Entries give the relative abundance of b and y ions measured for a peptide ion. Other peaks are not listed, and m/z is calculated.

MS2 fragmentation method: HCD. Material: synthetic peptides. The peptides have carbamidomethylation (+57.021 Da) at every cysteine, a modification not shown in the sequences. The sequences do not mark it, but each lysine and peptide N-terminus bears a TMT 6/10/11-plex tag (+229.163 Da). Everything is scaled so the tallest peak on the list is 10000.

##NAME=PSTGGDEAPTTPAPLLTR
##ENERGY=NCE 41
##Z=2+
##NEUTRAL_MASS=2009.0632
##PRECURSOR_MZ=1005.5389
| m/z | RA | Ion |
| ---: | ---: | ---: |
| 175.119 | 5801 | y1 |
| 276.167 | 1100 | y2 |
| 389.251 | 700 | y3 |
| 414.255 | 5098 | b2 |
| 515.303 | 2600 | b3 |
| 572.324 | 1600 | b4 |
| 599.388 | 2400 | y5 |
| 629.346 | 1000 | b5 |
| 744.373 | 10000 | b6 |
| 767.477 | 4099 | y7 |
| 868.525 | 1300 | y8 |
| 873.415 | 6401 | b7 |
| 944.452 | 7900 | b8 |
| 1066.625 | 3601 | y10 |
| 1137.663 | 3000 | y11 |
| 1266.705 | 3000 | y12 |
| 1495.775 | 1000 | y15 |
END

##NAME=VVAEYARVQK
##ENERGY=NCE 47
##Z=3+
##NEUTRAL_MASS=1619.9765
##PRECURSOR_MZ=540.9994
| m/z | RA | Ion |
| ---: | ---: | ---: |
| 329.239 | 7900 | b1 |
| 376.276 | 6699 | y1 |
| 415.774 | 300 | y5(2+) |
| 428.307 | 6001 | b2 |
| 497.306 | 1300 | y6(2+) |
| 499.344 | 6401 | b3 |
| 504.334 | 5400 | y2 |
| 509.798 | 900 | b7(2+) |
| 559.332 | 200 | b8(2+) |
| 561.827 | 300 | y7(2+) |
| 597.346 | 700 | y8(2+) |
| 603.403 | 3601 | y3 |
| 628.387 | 10000 | b4 |
| 646.880 | 1300 | y9(2+) |
| 791.450 | 2200 | b5 |
| 862.487 | 1300 | b6 |
| 1122.647 | 300 | y7 |
| 1193.684 | 300 | y8 |
| 1292.752 | 700 | y9 |
END

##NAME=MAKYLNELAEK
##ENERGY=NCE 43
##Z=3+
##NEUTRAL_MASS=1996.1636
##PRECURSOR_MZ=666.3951
| m/z | RA | Ion |
| ---: | ---: | ---: |
| 361.211 | 5698 | b1 |
| 376.276 | 10000 | y1 |
| 395.257 | 4900 | b3(2+) |
| 432.248 | 3401 | b2 |
| 476.788 | 6201 | b4(2+) |
| 505.318 | 5298 | y2 |
| 533.330 | 3301 | b5(2+) |
| 576.355 | 9702 | y3 |
| 590.352 | 6899 | b6(2+) |
| 654.873 | 7998 | b7(2+) |
| 689.440 | 4299 | y4 |
| 711.415 | 1899 | b8(2+) |
| 746.934 | 1200 | b9(2+) |
| 783.469 | 400 | y9(2+) |
| 789.506 | 1600 | b3 |
| 811.455 | 600 | b10(2+) |
| 818.482 | 1600 | y5 |
| 818.987 | 700 | y10(2+) |
| 932.525 | 2500 | y6 |
| 952.569 | 900 | b4 |
| 1045.609 | 1000 | y7 |
| 1065.653 | 400 | b5 |
| 1179.696 | 500 | b6 |
| 1208.672 | 700 | y8 |
| 1308.739 | 700 | b7 |
END

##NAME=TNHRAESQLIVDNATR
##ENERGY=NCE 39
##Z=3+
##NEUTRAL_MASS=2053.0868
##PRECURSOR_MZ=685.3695
| m/z | RA | Ion |
| ---: | ---: | ---: |
| 175.119 | 4761 | y1 |
| 276.167 | 357 | y2 |
| 291.664 | 357 | b3(2+) |
| 331.218 | 476 | b1 |
| 347.204 | 476 | y3 |
| 369.714 | 595 | b4(2+) |
| 445.261 | 714 | b2 |
| 461.247 | 10000 | y4 |
| 469.754 | 1071 | b6(2+) |
| 513.270 | 833 | b7(2+) |
| 576.274 | 1310 | y5 |
| 577.299 | 3928 | b8(2+) |
| 582.320 | 476 | b3 |
| 633.841 | 5356 | b9(2+) |
| 675.342 | 2620 | y6 |
| 690.383 | 3809 | b10(2+) |
| 739.917 | 952 | b11(2+) |
| 788.426 | 2500 | y7 |
| 797.431 | 5835 | b12(2+) |
| 805.424 | 714 | y14(2+) |
| 854.452 | 1904 | b13(2+) |
| 862.445 | 476 | y15(2+) |
| 889.971 | 476 | b14(2+) |
| 901.510 | 1071 | y8 |
| 940.495 | 1071 | b15(2+) |
| 1116.601 | 833 | y10 |
| 1316.680 | 476 | y12 |
END

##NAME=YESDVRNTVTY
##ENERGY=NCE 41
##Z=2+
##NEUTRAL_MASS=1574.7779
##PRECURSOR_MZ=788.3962
| m/z | RA | Ion |
| ---: | ---: | ---: |
| 182.081 | 1000 | y1 |
| 283.129 | 800 | y2 |
| 393.234 | 1700 | b1 |
| 490.256 | 600 | b6(2+) |
| 522.276 | 1899 | b2 |
| 547.277 | 200 | b7(2+) |
| 597.801 | 300 | b8(2+) |
| 609.308 | 1000 | b3 |
| 697.859 | 200 | b10(2+) |
| 724.335 | 10000 | b4 |
| 753.389 | 400 | y6 |
| 823.404 | 1600 | b5 |
| 852.457 | 5400 | y7 |
| 967.484 | 200 | y8 |
| 1054.516 | 400 | y9 |
| 1183.559 | 400 | y10 |
| 1194.595 | 100 | b8 |
END

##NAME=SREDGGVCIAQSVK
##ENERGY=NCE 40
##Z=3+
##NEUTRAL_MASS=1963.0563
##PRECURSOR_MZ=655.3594
| m/z | RA | Ion |
| ---: | ---: | ---: |
| 237.155 | 500 | b2(2+) |
| 238.176 | 100 | y2(2+) |
| 301.677 | 500 | b3(2+) |
| 317.202 | 500 | b1 |
| 359.190 | 6201 | b4(2+) |
| 376.276 | 10000 | y1 |
| 387.701 | 500 | b5(2+) |
| 416.212 | 2100 | b6(2+) |
| 465.746 | 2000 | b7(2+) |
| 473.303 | 300 | b2 |
| 475.344 | 4199 | y2 |
| 545.761 | 9800 | b8(2+) |
| 562.376 | 8799 | y3 |
| 602.303 | 2400 | b9(2+) |
| 637.822 | 2000 | b10(2+) |
| 690.435 | 4199 | y4 |
| 701.851 | 1000 | b11(2+) |
| 717.373 | 2300 | b4 |
| 745.367 | 300 | b12(2+) |
| 761.472 | 5200 | y5 |
| 774.394 | 300 | b5 |
| 831.416 | 1400 | b6 |
| 874.556 | 800 | y6 |
| 930.484 | 1700 | b7 |
| 1034.587 | 400 | y7 |
| 1090.515 | 1300 | b8 |
| 1203.599 | 500 | b9 |
| 1274.636 | 600 | b10 |
END

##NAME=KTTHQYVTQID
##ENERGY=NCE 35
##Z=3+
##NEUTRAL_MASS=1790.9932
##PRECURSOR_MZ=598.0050
| m/z | RA | Ion |
| ---: | ---: | ---: |
| 134.045 | 700 | y1 |
| 247.129 | 1700 | y2 |
| 375.187 | 200 | y3 |
| 395.265 | 200 | b3(2+) |
| 463.795 | 4700 | b4(2+) |
| 527.824 | 10000 | b5(2+) |
| 609.356 | 9302 | b6(2+) |
| 658.890 | 5400 | b7(2+) |
| 709.414 | 2600 | b8(2+) |
| 773.443 | 2600 | b9(2+) |
| 789.523 | 300 | b3 |
| 926.582 | 400 | b4 |
END

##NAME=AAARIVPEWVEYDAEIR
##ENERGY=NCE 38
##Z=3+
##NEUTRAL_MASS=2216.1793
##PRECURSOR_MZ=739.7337
| m/z | RA | Ion |
| ---: | ---: | ---: |
| 175.119 | 9302 | y1 |
| 288.203 | 10000 | y2 |
| 300.195 | 3799 | b4(2+) |
| 301.207 | 2200 | b1 |
| 356.737 | 600 | b5(2+) |
| 372.244 | 1801 | b2 |
| 406.271 | 800 | b6(2+) |
| 417.246 | 400 | y3 |
| 443.282 | 1400 | b3 |
| 454.798 | 400 | b7(2+) |
| 488.283 | 8198 | y4 |
| 519.319 | 4800 | b8(2+) |
| 599.383 | 900 | b4 |
| 603.310 | 900 | y5 |
| 612.359 | 3501 | b9(2+) |
| 661.893 | 2100 | b10(2+) |
| 726.414 | 3899 | b11(2+) |
| 766.373 | 1899 | y6 |
| 811.535 | 800 | b6 |
| 865.459 | 4500 | b13(2+) |
| 895.416 | 2200 | y7 |
| 900.978 | 700 | b14(2+) |
| 965.499 | 500 | b15(2+) |
| 994.484 | 2300 | y8 |
| 1037.630 | 1899 | b8 |
| 1180.563 | 1700 | y9 |
| 1309.606 | 700 | y10 |
| 1406.659 | 2700 | y11 |
END

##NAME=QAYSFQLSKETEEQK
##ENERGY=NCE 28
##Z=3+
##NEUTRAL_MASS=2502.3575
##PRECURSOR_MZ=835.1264
| m/z | RA | Ion |
| ---: | ---: | ---: |
| 120.081 | 555 | immonium F |
| 358.229 | 10000 | b1 |
| 376.276 | 6665 | y1 |
| 429.266 | 7222 | b2 |
| 504.334 | 4722 | y2 |
| 592.329 | 5000 | b3 |
| 633.377 | 4167 | y3 |
| 675.387 | 1389 | y7(2+) |
| 679.361 | 3889 | b4 |
| 718.904 | 3057 | y8(2+) |
| 756.435 | 2500 | b9(2+) |
| 762.419 | 2500 | y4 |
| 775.445 | 2500 | y9(2+) |
| 820.956 | 3057 | b10(2+) |
| 826.430 | 4167 | b5 |
| 839.475 | 1666 | y10(2+) |
| 863.467 | 5000 | y5 |
| 871.480 | 1389 | b11(2+) |
| 913.009 | 1945 | y11(2+) |
| 936.001 | 2500 | b12(2+) |
| 954.488 | 4167 | b6 |
| 956.525 | 3611 | y12(2+) |
| 992.510 | 3611 | y6 |
| 1000.522 | 2778 | b13(2+) |
| 1038.057 | 3333 | y13(2+) |
| 1064.552 | 1945 | b14(2+) |
| 1067.572 | 2222 | b7 |
| 1073.575 | 8335 | y14(2+) |
| 1154.604 | 1945 | b8 |
| 1349.768 | 833 | y7 |
| 1436.800 | 1945 | y8 |
| 1549.884 | 833 | y9 |
END

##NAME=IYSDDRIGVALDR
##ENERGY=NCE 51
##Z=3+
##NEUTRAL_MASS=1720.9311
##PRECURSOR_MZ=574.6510
| m/z | RA | Ion |
| ---: | ---: | ---: |
| 175.119 | 10000 | y1 |
| 290.146 | 500 | y2 |
| 343.254 | 3401 | b1 |
| 403.230 | 500 | y3 |
| 450.275 | 600 | y8(2+) |
| 474.267 | 1300 | y4 |
| 490.256 | 400 | b6(2+) |
| 506.318 | 1500 | b2 |
| 507.788 | 300 | y9(2+) |
| 573.336 | 500 | y5 |
| 575.309 | 700 | b8(2+) |
| 593.350 | 600 | b3 |
| 624.843 | 200 | b9(2+) |
| 630.357 | 2700 | y6 |
| 708.377 | 1400 | b4 |
| 743.441 | 1000 | y7 |
| 823.404 | 900 | b5 |
END

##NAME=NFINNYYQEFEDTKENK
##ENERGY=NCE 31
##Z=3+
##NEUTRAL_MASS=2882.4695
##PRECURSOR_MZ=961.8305
| m/z | RA | Ion |
| ---: | ---: | ---: |
| 344.213 | 2100 | b1 |
| 376.276 | 1300 | y1 |
| 488.813 | 700 | y4(2+) |
| 490.319 | 1600 | y2 |
| 491.282 | 2500 | b2 |
| 539.337 | 10000 | y5(2+) |
| 596.851 | 2100 | y6(2+) |
| 604.366 | 2600 | b3 |
| 619.361 | 1400 | y3 |
| 661.372 | 800 | y7(2+) |
| 718.409 | 1400 | b4 |
| 734.906 | 2400 | y8(2+) |
| 799.427 | 1100 | y9(2+) |
| 832.451 | 2200 | b5 |
| 863.457 | 1200 | y10(2+) |
| 944.988 | 1899 | y11(2+) |
| 976.619 | 600 | y4 |
| 995.515 | 2700 | b6 |
| 1026.520 | 1300 | y12(2+) |
| 1077.667 | 1000 | y5 |
| 1083.541 | 1200 | y13(2+) |
| 1133.065 | 1000 | b14(2+) |
| 1140.563 | 3301 | y14(2+) |
| 1158.578 | 1600 | b7 |
| 1192.694 | 1200 | y6 |
| 1197.105 | 1899 | y15(2+) |
| 1197.586 | 2600 | b15(2+) |
| 1254.608 | 900 | b16(2+) |
| 1270.639 | 1400 | y16(2+) |
| 1286.637 | 1100 | b8 |
| 1321.736 | 900 | y7 |
| 1415.679 | 1200 | b9 |
| 1468.805 | 800 | y8 |
| 1562.748 | 300 | b10 |
| 1597.847 | 600 | y9 |
| 1691.790 | 400 | b11 |
| 1725.906 | 300 | y10 |
| 1806.817 | 1600 | b12 |
| 1888.969 | 200 | y11 |
END

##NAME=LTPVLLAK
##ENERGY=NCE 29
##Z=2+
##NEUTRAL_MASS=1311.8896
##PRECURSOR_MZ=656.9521
| m/z | RA | Ion |
| ---: | ---: | ---: |
| 343.254 | 6401 | b1 |
| 376.276 | 2200 | y1 |
| 435.305 | 300 | y6(2+) |
| 444.302 | 10000 | b2 |
| 447.313 | 2600 | y2 |
| 485.829 | 700 | y7(2+) |
| 560.397 | 2100 | y3 |
| 640.423 | 1500 | b4 |
| 673.481 | 1801 | y4 |
| 753.507 | 1300 | b5 |
| 772.549 | 300 | y5 |
| 866.591 | 1200 | b6 |
| 869.602 | 8301 | y6 |
| 937.628 | 900 | b7 |
| 970.650 | 3701 | y7 |
END

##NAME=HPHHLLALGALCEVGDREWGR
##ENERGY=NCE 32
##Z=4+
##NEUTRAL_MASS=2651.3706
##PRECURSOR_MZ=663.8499
| m/z | RA | Ion |
| ---: | ---: | ---: |
| 175.119 | 1899 | y1 |
| 232.140 | 600 | y2 |
| 301.174 | 700 | b3(2+) |
| 352.185 | 1200 | y5(2+) |
| 367.229 | 6602 | b1 |
| 369.703 | 9102 | b4(2+) |
| 409.699 | 100 | y6(2+) |
| 418.220 | 1600 | y3 |
| 426.246 | 5000 | b5(2+) |
| 438.210 | 200 | y7(2+) |
| 464.282 | 400 | b2 |
| 482.788 | 2600 | b6(2+) |
| 487.744 | 1100 | y8(2+) |
| 518.306 | 1600 | b7(2+) |
| 547.262 | 1100 | y4 |
| 552.265 | 300 | y9(2+) |
| 574.848 | 300 | b8(2+) |
| 601.341 | 10000 | b3 |
| 603.359 | 1200 | b9(2+) |
| 632.280 | 300 | y10(2+) |
| 638.877 | 500 | b10(2+) |
| 684.686 | 300 | y18(3+) |
| 688.822 | 400 | y11(2+) |
| 703.363 | 1300 | y5 |
| 724.341 | 700 | y12(2+) |
| 738.400 | 700 | b4 |
| 752.852 | 4099 | y13(2+) |
| 809.394 | 2900 | y14(2+) |
| 818.390 | 200 | y6 |
| 839.956 | 200 | b13(2+) |
| 844.912 | 5400 | y15(2+) |
| 901.454 | 7798 | y16(2+) |
| 957.996 | 3799 | y17(2+) |
| 1026.526 | 800 | y18(2+) |
| 1143.582 | 200 | y20(2+) |
END